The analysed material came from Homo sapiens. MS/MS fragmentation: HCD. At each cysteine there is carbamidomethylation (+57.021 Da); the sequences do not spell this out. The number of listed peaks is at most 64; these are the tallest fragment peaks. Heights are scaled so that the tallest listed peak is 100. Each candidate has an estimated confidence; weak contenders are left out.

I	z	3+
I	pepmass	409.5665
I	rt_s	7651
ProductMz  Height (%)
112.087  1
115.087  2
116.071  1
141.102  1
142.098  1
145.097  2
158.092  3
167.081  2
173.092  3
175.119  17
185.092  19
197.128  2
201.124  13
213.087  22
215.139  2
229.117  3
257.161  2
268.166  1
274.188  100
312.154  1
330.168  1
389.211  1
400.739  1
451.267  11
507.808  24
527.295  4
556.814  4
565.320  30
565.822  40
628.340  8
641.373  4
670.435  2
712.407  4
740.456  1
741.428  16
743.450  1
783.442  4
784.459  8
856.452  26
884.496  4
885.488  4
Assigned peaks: 175.119 -> y1; 274.188 -> y2; 389.211 -> y3; 400.739 -> y7++; 451.267 -> y8++; 507.808 -> y9++; 565.320 -> y10++; 213.087 -> b2; 158.092 -> y1-NH3; 257.161 -> y2-NH3; 641.373 -> y5-NH3; 712.407 -> y6-NH3; 783.442 -> y7-NH3; 884.496 -> y8-NH3; 556.814 -> y10-NH3++; 185.092 -> a2; 145.097 -> internal TA-CO; 173.092 -> internal TA; 197.128 -> internal LT-H2O; 201.124 -> internal DL-CO; 215.139 -> internal LT; 229.117 -> internal DL; 312.154 -> internal DLT-H2O; 330.168 -> internal DLT; 112.087 -> immonium R-NH3; 565.822 -> y10++ 13C
Suggested sequence: PDLTAALRDVR (99%)
Molecular formula: C52H91N17O17
Monoisotopic mass: 1225.6779 Da
Cleavages seen: 7 of 10
Organism: Homo sapiens
Neutral mass: 1225.678 Da
Order not shown by the fragments: A5-R8